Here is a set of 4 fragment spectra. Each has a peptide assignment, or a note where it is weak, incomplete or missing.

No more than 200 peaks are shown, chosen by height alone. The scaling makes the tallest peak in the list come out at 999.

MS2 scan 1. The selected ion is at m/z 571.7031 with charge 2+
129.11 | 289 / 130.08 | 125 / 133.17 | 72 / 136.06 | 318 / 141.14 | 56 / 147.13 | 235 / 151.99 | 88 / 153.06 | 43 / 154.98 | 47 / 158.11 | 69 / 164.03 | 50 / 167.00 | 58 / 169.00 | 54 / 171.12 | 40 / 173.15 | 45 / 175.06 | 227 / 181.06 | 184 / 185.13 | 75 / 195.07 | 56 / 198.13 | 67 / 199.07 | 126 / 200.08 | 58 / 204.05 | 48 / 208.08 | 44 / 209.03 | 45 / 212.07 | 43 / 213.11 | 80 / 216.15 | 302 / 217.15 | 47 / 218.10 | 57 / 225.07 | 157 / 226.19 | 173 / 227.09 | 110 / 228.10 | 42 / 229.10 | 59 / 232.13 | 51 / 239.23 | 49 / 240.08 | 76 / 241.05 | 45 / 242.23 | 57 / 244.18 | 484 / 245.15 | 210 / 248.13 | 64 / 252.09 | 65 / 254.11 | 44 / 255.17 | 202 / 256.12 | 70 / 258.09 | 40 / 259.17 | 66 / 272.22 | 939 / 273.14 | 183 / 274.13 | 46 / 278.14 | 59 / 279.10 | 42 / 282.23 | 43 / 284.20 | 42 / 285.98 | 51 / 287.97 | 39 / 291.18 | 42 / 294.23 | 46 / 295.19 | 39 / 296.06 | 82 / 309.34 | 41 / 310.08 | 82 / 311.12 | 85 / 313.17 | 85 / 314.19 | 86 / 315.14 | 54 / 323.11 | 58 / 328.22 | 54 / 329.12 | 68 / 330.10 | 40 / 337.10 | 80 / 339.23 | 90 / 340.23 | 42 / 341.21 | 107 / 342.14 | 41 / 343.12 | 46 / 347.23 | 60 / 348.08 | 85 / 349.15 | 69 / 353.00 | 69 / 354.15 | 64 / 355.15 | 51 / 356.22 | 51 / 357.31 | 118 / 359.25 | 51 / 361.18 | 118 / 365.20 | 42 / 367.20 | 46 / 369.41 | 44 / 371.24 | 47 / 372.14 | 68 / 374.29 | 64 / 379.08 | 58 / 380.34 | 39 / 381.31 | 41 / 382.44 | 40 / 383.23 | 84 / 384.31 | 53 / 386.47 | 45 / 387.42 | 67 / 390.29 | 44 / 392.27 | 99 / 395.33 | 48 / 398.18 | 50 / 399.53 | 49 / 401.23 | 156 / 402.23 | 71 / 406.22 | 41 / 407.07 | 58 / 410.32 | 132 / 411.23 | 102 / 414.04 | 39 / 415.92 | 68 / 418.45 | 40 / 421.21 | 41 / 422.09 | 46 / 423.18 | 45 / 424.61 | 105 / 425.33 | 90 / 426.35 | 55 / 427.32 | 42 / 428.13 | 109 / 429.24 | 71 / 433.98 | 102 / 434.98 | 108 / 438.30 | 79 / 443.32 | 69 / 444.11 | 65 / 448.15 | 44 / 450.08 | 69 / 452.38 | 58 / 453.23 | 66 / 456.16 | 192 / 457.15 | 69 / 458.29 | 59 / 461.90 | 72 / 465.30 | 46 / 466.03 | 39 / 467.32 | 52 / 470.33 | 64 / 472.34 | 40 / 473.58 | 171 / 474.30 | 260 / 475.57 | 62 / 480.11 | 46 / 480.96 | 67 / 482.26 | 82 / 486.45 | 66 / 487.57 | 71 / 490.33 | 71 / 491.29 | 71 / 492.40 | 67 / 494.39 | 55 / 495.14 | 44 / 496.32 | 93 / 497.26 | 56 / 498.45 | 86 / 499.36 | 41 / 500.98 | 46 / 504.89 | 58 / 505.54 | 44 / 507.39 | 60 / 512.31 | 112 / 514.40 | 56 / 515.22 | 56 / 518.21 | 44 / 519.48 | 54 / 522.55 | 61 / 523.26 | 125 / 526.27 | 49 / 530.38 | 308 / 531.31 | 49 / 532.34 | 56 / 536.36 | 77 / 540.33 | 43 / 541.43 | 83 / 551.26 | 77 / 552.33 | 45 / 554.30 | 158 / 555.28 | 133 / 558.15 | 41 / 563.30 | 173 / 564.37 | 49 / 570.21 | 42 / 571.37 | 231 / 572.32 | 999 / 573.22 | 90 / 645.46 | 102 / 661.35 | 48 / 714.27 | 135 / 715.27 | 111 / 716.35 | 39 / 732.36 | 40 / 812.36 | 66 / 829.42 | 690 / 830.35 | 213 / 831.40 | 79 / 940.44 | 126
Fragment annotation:
  175.06 y1 +R
  272.22 y2 +P
  401.23 y3 +E
  530.38 y4 +E
  645.46 y5 +D
  812.36 y6 +S(ph)
  216.15 b2 +SQ
  255.17 y2-NH3
  383.23 y3-H2O
  512.31 y4-H2O
  829.42 y7-H3PO4
  198.13 b2-H2O
  199.07 b2-NH3
  313.17 b3-H2O
  480.11 b4-H2O
  515.22 b5-H3PO4
  314.19 b3-NH3 or y5-H2O++
  714.27 y6-H3PO4 or a6
  531.31 y4 iso1
  830.35 y7-H3PO4 iso1
Matches:
- SQDS(ph)DEEPR | 0.99

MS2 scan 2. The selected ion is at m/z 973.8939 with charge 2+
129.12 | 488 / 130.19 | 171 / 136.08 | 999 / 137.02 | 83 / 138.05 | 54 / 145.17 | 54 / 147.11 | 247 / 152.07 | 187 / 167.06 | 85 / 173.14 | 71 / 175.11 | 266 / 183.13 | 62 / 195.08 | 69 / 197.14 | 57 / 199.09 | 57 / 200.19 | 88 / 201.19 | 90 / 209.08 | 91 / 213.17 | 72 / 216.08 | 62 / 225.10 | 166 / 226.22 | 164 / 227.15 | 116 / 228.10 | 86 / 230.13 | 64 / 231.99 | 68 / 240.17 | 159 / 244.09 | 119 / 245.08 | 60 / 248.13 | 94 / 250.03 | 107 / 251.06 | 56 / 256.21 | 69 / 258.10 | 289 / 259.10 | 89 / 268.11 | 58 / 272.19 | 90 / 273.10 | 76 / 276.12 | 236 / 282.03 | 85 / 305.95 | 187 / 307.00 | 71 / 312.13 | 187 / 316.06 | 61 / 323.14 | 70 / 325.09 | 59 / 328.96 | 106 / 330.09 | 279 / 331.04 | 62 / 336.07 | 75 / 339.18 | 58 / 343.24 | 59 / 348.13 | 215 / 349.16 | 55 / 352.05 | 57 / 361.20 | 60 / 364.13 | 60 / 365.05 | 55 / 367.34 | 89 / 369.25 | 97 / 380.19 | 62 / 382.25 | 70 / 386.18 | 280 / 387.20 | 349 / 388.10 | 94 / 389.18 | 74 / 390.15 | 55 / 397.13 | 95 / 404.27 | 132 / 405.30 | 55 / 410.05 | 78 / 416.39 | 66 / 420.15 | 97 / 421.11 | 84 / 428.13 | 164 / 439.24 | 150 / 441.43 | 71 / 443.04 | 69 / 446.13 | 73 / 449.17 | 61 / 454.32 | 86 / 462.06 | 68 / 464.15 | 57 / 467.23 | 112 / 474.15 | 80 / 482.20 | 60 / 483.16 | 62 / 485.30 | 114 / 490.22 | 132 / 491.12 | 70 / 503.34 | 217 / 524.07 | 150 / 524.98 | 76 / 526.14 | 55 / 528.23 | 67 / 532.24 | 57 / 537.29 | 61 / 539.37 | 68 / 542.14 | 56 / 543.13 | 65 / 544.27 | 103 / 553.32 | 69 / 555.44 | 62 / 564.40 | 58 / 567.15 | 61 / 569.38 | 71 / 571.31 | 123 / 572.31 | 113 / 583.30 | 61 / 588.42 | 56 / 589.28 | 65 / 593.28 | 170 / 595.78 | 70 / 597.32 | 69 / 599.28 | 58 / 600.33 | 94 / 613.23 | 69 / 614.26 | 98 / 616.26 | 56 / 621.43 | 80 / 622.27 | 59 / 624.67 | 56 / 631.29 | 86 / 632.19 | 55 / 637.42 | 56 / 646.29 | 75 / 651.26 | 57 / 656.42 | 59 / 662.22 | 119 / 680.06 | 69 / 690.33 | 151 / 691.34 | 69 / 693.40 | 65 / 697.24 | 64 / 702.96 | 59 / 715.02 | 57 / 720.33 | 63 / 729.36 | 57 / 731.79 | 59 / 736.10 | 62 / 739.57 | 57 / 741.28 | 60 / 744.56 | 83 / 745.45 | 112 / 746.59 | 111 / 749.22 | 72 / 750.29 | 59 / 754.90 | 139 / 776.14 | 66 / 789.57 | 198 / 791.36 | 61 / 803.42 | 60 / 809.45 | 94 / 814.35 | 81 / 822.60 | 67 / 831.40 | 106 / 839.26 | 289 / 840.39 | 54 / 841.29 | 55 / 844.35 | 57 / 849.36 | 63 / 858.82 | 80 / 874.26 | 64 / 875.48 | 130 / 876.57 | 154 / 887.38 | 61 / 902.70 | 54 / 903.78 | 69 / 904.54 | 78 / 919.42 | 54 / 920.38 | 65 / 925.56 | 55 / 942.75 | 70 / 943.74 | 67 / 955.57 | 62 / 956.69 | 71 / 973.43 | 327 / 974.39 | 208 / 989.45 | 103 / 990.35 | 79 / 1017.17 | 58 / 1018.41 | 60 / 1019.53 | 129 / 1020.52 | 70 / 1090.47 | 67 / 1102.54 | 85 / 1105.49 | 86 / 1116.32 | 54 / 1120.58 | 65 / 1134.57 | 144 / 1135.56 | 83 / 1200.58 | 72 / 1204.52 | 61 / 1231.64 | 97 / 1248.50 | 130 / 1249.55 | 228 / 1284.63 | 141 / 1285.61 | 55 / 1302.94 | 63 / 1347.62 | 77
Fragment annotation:
  147.11 y1 +K
  276.12 y2 +E
  404.27 y3 +Q
  503.34 y4 +V
  631.29 y5 +Q
  744.56 y6 +L
  831.40 y7 +S
  809.45 y13++
  330.09 b3 +LES
  467.23 b4 +H
  524.07 b5 +G
  1116.32 b9
  129.12 y1-H2O
  258.10 y2-H2O
  386.18 y3-H2O
  387.20 y3-NH3
  614.26 y5-NH3
  225.10 b2-H2O
  312.13 b3-H2O
  449.17 b4-H2O
  593.28 b6-H3PO4
  1018.41 b9-H3PO4
  1105.49 b10-H3PO4
  439.24 a4
  485.30 y4-H2O or b8-H2O++
  388.10 y3-NH3 iso1
Matches:
- LESHGS(ph)S(ph)EESLQVQEK | 0.80
- LESHGS(ph)SEES(ph)LQVQEK | 0.10
- LESHGSS(ph)EES(ph)LQVQEK | 0.05
Positional isomers that this scan does not fully resolve.

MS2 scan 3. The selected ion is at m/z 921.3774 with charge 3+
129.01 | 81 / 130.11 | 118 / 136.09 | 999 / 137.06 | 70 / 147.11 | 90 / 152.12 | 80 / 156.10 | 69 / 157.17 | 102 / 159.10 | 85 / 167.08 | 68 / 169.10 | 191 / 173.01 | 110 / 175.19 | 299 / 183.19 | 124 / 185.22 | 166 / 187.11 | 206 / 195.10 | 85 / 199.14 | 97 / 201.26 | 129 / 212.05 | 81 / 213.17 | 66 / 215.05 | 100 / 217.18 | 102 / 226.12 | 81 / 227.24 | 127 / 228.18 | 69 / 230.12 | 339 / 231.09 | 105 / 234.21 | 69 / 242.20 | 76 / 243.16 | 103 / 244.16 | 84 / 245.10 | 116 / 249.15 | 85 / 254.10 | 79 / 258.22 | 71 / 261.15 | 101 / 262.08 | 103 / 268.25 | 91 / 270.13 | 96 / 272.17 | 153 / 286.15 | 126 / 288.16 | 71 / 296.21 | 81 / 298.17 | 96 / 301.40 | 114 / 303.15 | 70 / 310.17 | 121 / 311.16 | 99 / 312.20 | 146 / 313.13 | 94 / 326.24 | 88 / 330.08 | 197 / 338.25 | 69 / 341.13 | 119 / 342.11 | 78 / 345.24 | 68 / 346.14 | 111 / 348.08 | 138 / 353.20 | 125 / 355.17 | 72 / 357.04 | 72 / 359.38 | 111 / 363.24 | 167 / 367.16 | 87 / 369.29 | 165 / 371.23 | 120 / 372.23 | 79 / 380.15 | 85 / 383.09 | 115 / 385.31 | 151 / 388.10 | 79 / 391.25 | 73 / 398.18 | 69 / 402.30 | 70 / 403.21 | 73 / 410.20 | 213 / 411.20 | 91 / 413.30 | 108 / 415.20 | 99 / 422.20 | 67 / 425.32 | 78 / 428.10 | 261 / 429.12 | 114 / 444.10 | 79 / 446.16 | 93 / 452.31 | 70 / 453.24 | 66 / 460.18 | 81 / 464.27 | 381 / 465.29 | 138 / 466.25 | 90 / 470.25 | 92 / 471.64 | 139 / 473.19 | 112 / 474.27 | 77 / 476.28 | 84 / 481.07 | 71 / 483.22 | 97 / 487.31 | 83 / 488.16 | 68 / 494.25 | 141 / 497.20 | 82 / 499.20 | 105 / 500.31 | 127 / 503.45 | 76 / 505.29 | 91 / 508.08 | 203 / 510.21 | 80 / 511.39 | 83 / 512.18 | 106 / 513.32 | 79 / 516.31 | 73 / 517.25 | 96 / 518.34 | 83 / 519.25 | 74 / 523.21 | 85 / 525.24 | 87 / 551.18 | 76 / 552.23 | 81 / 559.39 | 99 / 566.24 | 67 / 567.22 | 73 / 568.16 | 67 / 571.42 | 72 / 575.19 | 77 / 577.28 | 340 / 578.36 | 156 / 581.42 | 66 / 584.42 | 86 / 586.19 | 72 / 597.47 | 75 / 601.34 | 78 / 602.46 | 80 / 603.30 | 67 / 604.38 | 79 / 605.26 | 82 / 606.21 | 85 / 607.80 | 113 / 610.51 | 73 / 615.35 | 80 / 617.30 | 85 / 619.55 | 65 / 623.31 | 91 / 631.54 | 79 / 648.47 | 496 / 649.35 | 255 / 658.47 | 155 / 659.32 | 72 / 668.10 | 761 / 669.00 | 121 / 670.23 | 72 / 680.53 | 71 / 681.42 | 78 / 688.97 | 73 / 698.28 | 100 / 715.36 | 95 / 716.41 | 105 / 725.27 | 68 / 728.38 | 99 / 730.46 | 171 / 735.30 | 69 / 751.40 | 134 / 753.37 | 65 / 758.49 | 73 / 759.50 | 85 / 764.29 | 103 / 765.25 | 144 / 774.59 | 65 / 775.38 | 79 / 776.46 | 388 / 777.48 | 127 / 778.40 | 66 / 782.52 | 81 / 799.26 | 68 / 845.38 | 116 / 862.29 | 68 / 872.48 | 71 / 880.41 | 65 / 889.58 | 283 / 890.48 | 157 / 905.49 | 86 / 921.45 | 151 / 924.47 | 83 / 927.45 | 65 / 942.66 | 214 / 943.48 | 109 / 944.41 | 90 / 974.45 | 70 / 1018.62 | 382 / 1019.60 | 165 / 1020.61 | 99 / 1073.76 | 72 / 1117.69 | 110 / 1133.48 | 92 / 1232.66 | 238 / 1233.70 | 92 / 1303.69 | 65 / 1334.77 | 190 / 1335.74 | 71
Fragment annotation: none
Matches: not identified

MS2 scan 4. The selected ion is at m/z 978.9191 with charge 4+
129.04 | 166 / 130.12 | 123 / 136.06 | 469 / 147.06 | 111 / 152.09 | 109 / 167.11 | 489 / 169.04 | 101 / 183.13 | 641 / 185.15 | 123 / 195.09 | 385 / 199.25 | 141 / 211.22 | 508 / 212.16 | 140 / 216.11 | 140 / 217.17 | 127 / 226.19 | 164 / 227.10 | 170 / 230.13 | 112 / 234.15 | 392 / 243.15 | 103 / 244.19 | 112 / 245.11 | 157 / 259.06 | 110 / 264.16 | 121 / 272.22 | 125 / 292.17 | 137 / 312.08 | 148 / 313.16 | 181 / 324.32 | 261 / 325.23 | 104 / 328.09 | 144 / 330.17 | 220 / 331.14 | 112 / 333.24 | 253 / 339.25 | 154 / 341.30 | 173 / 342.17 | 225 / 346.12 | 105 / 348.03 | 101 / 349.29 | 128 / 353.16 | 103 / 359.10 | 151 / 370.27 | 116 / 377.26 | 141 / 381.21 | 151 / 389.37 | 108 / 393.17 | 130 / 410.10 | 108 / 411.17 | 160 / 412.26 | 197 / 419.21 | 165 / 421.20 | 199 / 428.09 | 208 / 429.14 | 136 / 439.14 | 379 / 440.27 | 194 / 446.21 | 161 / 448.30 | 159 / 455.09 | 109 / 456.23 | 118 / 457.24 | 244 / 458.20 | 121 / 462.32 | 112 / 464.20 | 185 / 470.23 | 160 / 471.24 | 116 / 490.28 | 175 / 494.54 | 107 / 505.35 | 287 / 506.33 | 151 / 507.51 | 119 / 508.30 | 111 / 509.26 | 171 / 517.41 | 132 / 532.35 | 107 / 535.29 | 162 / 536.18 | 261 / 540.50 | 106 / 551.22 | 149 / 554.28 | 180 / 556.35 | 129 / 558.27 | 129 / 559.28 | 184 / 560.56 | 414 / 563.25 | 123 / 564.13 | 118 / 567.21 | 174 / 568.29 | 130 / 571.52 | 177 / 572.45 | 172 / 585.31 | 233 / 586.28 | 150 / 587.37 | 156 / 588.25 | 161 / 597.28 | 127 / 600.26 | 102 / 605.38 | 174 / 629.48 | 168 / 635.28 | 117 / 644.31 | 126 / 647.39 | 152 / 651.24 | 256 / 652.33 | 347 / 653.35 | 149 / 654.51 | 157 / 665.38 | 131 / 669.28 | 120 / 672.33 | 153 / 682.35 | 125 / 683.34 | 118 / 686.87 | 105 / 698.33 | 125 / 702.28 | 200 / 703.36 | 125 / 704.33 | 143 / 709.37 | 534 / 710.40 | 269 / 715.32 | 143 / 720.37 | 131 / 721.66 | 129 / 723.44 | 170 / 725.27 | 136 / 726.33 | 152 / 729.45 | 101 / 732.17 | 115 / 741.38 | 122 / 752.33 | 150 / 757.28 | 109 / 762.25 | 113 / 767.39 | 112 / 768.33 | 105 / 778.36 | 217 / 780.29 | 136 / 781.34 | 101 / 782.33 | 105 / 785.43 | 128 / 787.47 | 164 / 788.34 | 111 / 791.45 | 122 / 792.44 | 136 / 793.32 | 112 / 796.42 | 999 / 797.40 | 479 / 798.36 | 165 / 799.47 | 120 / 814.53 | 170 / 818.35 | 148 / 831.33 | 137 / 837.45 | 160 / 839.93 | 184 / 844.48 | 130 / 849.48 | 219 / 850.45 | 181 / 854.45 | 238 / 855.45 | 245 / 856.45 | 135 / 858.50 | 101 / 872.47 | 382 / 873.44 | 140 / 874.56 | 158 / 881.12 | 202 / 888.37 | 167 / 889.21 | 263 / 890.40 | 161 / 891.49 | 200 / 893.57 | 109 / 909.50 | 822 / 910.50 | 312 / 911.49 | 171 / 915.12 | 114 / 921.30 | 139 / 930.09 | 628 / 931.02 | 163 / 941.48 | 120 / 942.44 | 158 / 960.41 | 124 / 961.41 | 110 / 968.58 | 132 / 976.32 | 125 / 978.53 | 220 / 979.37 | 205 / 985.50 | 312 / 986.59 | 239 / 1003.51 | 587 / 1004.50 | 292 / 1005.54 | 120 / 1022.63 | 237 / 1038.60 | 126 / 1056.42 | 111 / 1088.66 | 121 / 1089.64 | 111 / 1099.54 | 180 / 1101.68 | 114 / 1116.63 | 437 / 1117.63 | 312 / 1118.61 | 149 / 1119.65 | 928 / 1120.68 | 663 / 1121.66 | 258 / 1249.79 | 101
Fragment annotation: none
Matches: unassigned

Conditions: Sample from Mus musculus. The instrument used was Orbitrap Fusion Lumos. Fragment m/z values are accurate only to about 0.5.